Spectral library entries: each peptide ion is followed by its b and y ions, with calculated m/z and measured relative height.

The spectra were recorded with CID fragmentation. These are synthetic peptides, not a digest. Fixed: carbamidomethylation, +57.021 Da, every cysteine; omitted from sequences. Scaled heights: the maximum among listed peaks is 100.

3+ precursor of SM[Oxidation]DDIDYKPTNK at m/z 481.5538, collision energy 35
235.075 : 8 (b(2))
294.179 : 1 (y(5)^2)
350.102 : 2 (b(3))
375.711 : 100 (y(6)^2)
433.224 : 6 (y(7)^2)
459.256 : 36 (y(4))
465.129 : 7 (b(4))
489.766 : 21 (y(8)^2)
547.280 : 12 (y(9)^2)
578.213 : 4 (b(5))
587.351 : 3 (y(5))
604.793 : 80 (y(10)^2)
678.311 : 11 (y(11)^2)
693.240 : 24 (b(6))
750.414 : 4 (y(6))
856.303 : 2 (b(7))
865.441 : 2 (y(7))

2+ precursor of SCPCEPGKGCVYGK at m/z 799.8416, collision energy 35
248.070 : 3 (b(2))
367.198 : 6 (y(3))
466.266 : 3 (y(4))
487.197 : 2 (b(9)^2)
505.153 : 2 (b(4))
616.746 : 2 (b(11)^2)
626.297 : 1 (y(5))
627.784 : 4 (y(11)^2)
634.196 : 8 (b(5))
676.310 : 100 (y(12)^2)
683.318 : 9 (y(6))
698.278 : 2 (b(12)^2)
726.789 : 1 (b(13)^2)
756.326 : 10 (y(13)^2)
788.270 : 1 (b(7))
811.413 : 1 (y(7))
868.435 : 2 (y(8))
916.365 : 2 (b(8))
965.487 : 60 (y(9))
973.387 : 2 (b(9))
1094.530 : 9 (y(10))
1232.486 : 4 (b(11))
1254.561 : 3 (y(11))
1351.613 : 27 (y(12))
1395.549 : 4 (b(12))
1452.570 : 2 (b(13))

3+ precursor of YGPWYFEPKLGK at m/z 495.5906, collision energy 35
221.092 : 20 (b(2))
271.687 : 7 (y(5)^2)
409.742 : 5 (y(7)^2)
542.366 : 13 (y(5))
584.313 : 7 (y(9)^2)
584.777 : 9 (b(9)^2)
632.840 : 100 (y(10)^2)
661.351 : 87 (y(11)^2)
667.287 : 4 (b(5))
669.830 : 7 (b(11)^2)
671.409 : 7 (y(6))
814.356 : 2 (b(6))
818.477 : 4 (y(7))
981.540 : 4 (y(8))

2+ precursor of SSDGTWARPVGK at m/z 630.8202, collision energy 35
204.134 : 7 (y(2))
290.098 : 2 (b(3))
303.203 : 1 (y(3))
347.120 : 2 (b(4))
400.255 : 22 (y(4))
407.240 : 9 (y(7)^2)
431.196 : 2 (b(8)^2)
448.167 : 3 (b(5))
457.764 : 5 (y(8)^2)
486.275 : 100 (y(9)^2)
529.257 : 2 (b(10)^2)
543.788 : 36 (y(10)^2)
556.357 : 28 (y(5))
557.767 : 10 (b(11)^2)
587.304 : 10 (y(11)^2)
705.284 : 2 (b(7))
813.473 : 49 (y(7))
861.385 : 35 (b(8))
914.521 : 8 (y(8))
958.438 : 2 (b(9))
971.542 : 9 (y(9))
1057.506 : 18 (b(10))
1086.569 : 5 (y(10))
1114.528 : 10 (b(11))

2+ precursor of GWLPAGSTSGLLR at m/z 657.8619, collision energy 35
244.108 : 23 (b(2))
288.203 : 2 (y(2))
357.192 : 22 (b(3))
395.725 : 1 (y(8)^2)
401.287 : 3 (y(3))
454.245 : 3 (b(4))
458.309 : 5 (y(4))
479.769 : 85 (y(10)^2)
525.282 : 6 (b(5))
536.311 : 29 (y(11)^2)
545.341 : 7 (y(5))
582.303 : 9 (b(6))
629.351 : 17 (y(12)^2)
646.388 : 18 (y(6))
669.336 : 3 (b(7))
733.420 : 12 (y(7))
770.383 : 5 (b(8))
790.442 : 15 (y(8))
857.415 : 4 (b(9))
861.479 : 5 (y(9))
914.437 : 4 (b(10))
958.532 : 100 (y(10))
1027.521 : 1 (b(11))
1071.616 : 5 (y(11))

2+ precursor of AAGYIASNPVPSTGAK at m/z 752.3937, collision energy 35
275.171 : 2 (y(3))
363.166 : 3 (b(4))
376.219 : 1 (y(4))
463.251 : 1 (y(5))
476.250 : 6 (b(5))
547.287 : 6 (b(6))
560.304 : 100 (y(6))
571.314 : 2 (y(12)^2)
634.320 : 3 (b(7))
652.846 : 1 (y(13)^2)
659.372 : 4 (y(7))
681.357 : 1 (y(14)^2)
756.425 : 4 (y(8))
870.468 : 11 (y(9))
944.484 : 44 (b(10))
957.500 : 17 (y(10))
1028.537 : 21 (y(11))
1141.621 : 7 (y(12))
1229.616 : 3 (b(13))
1357.675 : 2 (b(15))

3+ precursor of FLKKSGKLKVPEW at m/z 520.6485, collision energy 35
205.097 : 17 (y(1))
261.160 : 5 (b(2))
386.224 : 2 (y(6)^2)
389.255 : 2 (b(3))
395.253 : 28 (b(7)^2)
431.193 : 17 (y(3))
451.795 : 3 (b(8)^2)
530.261 : 5 (y(4))
565.376 : 21 (b(10)^2)
586.345 : 14 (y(10)^2)
604.382 : 3 (b(5))
613.903 : 7 (b(11)^2)
650.393 : 50 (y(11)^2)
658.356 : 12 (y(5))
661.403 : 3 (b(6))
678.424 : 100 (b(12)^2)
706.935 : 9 (y(12)^2)
771.440 : 12 (y(6))
1129.746 : 3 (b(10))

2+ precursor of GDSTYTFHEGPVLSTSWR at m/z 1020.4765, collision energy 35
361.135 : 2 (b(4))
448.230 : 4 (y(3))
519.712 : 3 (b(9)^2)
549.278 : 5 (y(4))
566.293 : 1 (y(10)^2)
596.749 : 1 (b(11)^2)
625.246 : 3 (b(6))
634.823 : 7 (y(11)^2)
636.310 : 20 (y(5))
646.283 : 1 (b(12)^2)
708.357 : 5 (y(12)^2)
749.394 : 16 (y(6))
758.881 : 6 (y(13)^2)
772.315 : 2 (b(7))
796.865 : 1 (b(15)^2)
840.381 : 9 (b(16)^2)
848.462 : 3 (y(7))
890.936 : 11 (y(15)^2)
909.374 : 19 (b(8))
934.452 : 89 (y(16)^2)
945.515 : 25 (y(8))
991.966 : 2 (y(17)^2)
1002.537 : 100 (y(9))
1038.416 : 23 (b(9))
1095.438 : 10 (b(10))
1131.579 : 48 (y(10))
1268.638 : 44 (y(11))
1291.559 : 7 (b(12))
1404.643 : 10 (b(13))
1415.707 : 17 (y(12))
1491.675 : 2 (b(14))
1516.754 : 9 (y(13))
1679.818 : 1 (y(14))
1865.834 : 2 (b(17))
1867.897 : 2 (y(16))

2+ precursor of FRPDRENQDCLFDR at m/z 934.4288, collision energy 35
516.257 : 56 (b(4))
672.358 : 11 (b(5))
710.329 : 83 (y(5))
801.400 : 6 (b(6))
847.373 : 72 (b(13)^2)
1067.458 : 6 (y(8))
1158.529 : 67 (b(9))
1352.601 : 17 (y(10))
1693.739 : 100 (b(13))